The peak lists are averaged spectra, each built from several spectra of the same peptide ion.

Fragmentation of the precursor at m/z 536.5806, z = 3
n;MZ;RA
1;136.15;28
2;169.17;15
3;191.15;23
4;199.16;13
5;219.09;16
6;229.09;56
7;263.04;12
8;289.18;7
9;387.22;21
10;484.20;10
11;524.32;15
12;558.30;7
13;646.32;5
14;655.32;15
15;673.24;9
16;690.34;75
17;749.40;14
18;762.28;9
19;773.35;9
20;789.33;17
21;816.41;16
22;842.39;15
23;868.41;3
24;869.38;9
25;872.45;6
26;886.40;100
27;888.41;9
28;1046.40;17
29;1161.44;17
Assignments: y6 (789.33); y7 +P (886.40); y8 +C(cam) (1046.40); y9 +D (1161.44); b2 +VE (229.09); y5-NH3 (673.24); y7-H2O (868.41); y7-NH3 (869.38); y5 or y11^2+ (690.34); Imm-Y (136.15)
Best hit: VEAFDC(cam)PVSYHQR
Confidence: 0.99
Formula: C70H102N20O22S | Bond coverage: 5 of 12

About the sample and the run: Origin (species): Zea mays. Fragmentation | HCD. Low-resolution MS/MS; allow 0.5 m/z on fragment masses.